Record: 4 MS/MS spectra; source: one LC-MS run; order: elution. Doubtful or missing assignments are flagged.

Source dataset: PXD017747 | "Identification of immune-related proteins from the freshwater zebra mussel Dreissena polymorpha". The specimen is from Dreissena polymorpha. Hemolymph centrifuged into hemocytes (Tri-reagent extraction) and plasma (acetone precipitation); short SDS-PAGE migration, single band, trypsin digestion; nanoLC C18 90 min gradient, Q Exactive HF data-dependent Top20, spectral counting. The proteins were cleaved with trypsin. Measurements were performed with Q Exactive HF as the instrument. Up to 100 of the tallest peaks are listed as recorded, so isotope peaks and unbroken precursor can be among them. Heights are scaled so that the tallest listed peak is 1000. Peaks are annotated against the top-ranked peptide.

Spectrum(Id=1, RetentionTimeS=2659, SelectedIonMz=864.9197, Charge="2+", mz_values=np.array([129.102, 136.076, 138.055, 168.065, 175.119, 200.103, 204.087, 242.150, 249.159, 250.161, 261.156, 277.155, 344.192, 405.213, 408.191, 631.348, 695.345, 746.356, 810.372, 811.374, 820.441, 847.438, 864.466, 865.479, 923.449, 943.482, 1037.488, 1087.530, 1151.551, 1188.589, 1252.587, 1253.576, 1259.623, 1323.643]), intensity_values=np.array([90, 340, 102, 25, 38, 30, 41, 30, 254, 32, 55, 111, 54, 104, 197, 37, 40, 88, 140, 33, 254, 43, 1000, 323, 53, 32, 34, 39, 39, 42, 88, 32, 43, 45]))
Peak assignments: y1-H2O = 129.102; imm(Y) = 136.076; QA internal = 200.103; LQ internal = 242.150; a2 = 249.159; a2 isotope = 250.161; y2 = 261.156; b2 = 277.155; y3-CH4SO = 344.192; b3 = 405.213; y3 = 408.191; y6 = 695.345; y7 = 810.372; y7 isotope = 811.374; y8 = 923.449; y9 = 1037.488; y10 = 1151.551; y11-CH4SO = 1188.589; y11 = 1252.587; y12-CH4SO = 1259.623; y12 = 1323.643
First choice: YLQATNNLDSTVM(+15.99)NK at M+1 (confident, 99%)
Source protein: Uncharacterized protein (DPMN_036581, A0A9D4RNZ0)

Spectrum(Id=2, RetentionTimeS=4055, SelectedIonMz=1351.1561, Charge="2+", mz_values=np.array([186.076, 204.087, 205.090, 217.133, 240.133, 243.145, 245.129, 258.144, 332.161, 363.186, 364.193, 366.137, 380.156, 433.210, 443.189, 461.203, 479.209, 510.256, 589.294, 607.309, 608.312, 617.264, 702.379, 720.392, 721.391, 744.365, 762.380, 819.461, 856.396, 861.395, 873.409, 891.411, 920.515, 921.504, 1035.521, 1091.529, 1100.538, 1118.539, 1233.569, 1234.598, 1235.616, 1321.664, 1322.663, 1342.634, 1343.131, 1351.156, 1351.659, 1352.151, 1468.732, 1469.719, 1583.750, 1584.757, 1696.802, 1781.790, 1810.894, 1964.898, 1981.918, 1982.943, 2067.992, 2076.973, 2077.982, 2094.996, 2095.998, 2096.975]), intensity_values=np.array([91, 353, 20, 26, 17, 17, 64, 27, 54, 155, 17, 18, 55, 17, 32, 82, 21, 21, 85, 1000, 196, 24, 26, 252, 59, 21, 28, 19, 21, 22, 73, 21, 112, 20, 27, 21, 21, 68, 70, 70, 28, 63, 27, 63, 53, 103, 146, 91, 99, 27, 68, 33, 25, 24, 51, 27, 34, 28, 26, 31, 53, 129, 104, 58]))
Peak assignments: PF-CO internal = 217.133; NK internal = 243.145; PF internal = 245.129; y2-H2O = 258.144; PFS internal = 332.161; y3 = 363.186; y3 isotope = 364.193; PFSE internal = 461.203; y4 = 510.256; y5-H2O = 589.294; y5 = 607.309; y5 isotope = 608.312; b5-NH3 = 617.264; y6-H2O = 702.379; y6 = 720.392; y6 isotope = 721.391; b6-H2O = 744.365; b6 = 762.380; y7 = 819.461; b7-H2O = 873.409; b7 = 891.411; y8 = 920.515; y9 = 1035.521; y19(2+) = 1091.529; b9-H2O = 1100.538; b9 = 1118.539; b10 = 1233.569; y12 = 1321.664; y12 isotope = 1322.663; precursor-NH3(2+) = 1342.634; precursor-NH3(2+) isotope = 1343.131; precursor(2+) = 1351.156; precursor(2+) isotope = 1351.659; precursor(2+) 2nd isotope = 1352.151; y13 = 1468.732; y14 = 1583.750; y14 isotope = 1584.757; b15 = 1781.790; y16 = 1810.894; b17-NH3 = 1964.898; b17 = 1981.918; y18 = 2067.992; b18-H2O = 2076.973; b18-NH3 = 2077.982; b18 = 2094.996; b18 isotope = 2095.998
First choice: EK(+58.01)GFNKENIDFSAQDTVLPFSEK (unlikely, 30%); else EKGFNK(+58.01)ENIDFSAQDTVLPFSEK (unlikely, 25%)

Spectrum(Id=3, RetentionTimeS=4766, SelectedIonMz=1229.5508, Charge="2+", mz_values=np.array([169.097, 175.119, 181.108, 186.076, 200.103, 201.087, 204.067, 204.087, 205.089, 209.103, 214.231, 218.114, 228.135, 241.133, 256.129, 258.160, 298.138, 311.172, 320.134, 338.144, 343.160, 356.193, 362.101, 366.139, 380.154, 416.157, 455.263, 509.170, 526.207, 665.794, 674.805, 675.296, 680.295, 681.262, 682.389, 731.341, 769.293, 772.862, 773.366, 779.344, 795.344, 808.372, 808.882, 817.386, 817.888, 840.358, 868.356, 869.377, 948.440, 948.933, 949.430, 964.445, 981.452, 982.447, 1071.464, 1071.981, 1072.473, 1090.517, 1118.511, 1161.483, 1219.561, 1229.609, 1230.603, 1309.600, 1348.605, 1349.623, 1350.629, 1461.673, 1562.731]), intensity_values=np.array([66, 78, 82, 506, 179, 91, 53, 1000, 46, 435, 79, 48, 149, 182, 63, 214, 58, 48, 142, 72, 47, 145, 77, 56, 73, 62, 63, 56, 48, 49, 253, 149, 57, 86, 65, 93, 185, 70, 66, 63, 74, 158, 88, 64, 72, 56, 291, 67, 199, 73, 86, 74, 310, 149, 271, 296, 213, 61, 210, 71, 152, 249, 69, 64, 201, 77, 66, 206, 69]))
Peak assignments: a2 = 181.108; y2-H2O = 200.103; y2-NH3 = 201.087; b2 = 209.103; y2 = 218.114; VQ internal = 228.135; b3-H2O = 320.134; b3 = 338.144; NEV internal = 343.160; DMD internal = 362.101; FDMD internal = 509.170; b5 = 526.207; b12-H2O(2+) = 665.794; b12(2+) = 674.805; b13(2+) = 731.341; b7 = 769.293; b14-H2O(2+) = 772.862; b14-H2O(2+) isotope = 773.366; b15-H2O(2+) = 808.372; b15(2+) = 817.386; b15(2+) isotope = 817.888; b8 = 868.356; b17(2+) = 948.440; b9 = 981.452; b9 isotope = 982.447; b19(2+) = 1071.464; a10 = 1090.517; b10 = 1118.511; b11 = 1219.561; b12 = 1348.605; b13 = 1461.673; b14 = 1562.731
First choice: HAEGMNEVIHTEITAFDMDVQA (confident, 99%)
Precursor error: -2.9 ppm
Source protein: Uncharacterized protein (DPMN_145644, A0A9D4J1D9)
Cleavage: one end was not made by the enzyme

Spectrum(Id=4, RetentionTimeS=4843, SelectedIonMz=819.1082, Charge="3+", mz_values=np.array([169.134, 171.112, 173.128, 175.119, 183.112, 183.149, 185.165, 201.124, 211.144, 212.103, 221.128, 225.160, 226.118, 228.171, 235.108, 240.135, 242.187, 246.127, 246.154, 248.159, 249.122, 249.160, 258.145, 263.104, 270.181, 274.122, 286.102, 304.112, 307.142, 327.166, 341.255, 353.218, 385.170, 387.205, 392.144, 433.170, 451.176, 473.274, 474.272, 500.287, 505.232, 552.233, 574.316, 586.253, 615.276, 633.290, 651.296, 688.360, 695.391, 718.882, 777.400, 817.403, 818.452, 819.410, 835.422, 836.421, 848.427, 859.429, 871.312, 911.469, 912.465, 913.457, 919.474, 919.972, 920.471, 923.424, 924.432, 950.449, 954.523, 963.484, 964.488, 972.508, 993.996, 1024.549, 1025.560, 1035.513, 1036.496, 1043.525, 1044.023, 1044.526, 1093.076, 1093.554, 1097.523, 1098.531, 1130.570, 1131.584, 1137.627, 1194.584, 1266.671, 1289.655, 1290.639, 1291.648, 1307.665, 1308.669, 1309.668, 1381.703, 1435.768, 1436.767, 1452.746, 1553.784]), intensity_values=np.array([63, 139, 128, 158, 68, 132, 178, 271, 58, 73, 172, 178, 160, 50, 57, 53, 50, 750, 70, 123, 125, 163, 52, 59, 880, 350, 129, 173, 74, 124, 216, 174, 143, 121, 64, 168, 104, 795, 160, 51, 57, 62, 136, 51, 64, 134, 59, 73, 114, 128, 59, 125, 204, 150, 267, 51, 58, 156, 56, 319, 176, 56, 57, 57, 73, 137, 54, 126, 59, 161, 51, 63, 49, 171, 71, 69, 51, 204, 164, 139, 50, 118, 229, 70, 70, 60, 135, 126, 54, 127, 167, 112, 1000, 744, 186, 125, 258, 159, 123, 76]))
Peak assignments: a3 = 242.187; y2 = 248.159; b3 = 270.181; SDT-H2O internal = 286.102; SDT internal = 304.112; TPQ internal = 327.166; y4 = 473.274; y4 isotope = 474.272; y5 = 574.316; y6 = 688.360; y7-H2O = 817.403; y7 = 835.422; y7 isotope = 836.421; y16(2+) = 919.474; y16(2+) isotope = 919.972; b9 = 920.471; y8 = 950.449; y18(2+) = 1043.525; y18(2+) isotope = 1044.023; y18(2+) 2nd isotope = 1044.526; y19(2+) = 1093.076; y9 = 1097.523; y9 isotope = 1098.531; y11-H2O = 1289.655; y11-NH3 = 1290.639; y11-NH3 isotope = 1291.648; y11 = 1307.665; y11 isotope = 1308.669; y11 2nd isotope = 1309.668; y12 = 1435.768; y12 isotope = 1436.767
First choice: VGLVTFSDTVKPIFDFNTPQTK at M+1 (confident, 99%)
Source protein: VWFA domain-containing protein (DPMN_110433, A0A9D4KCK5)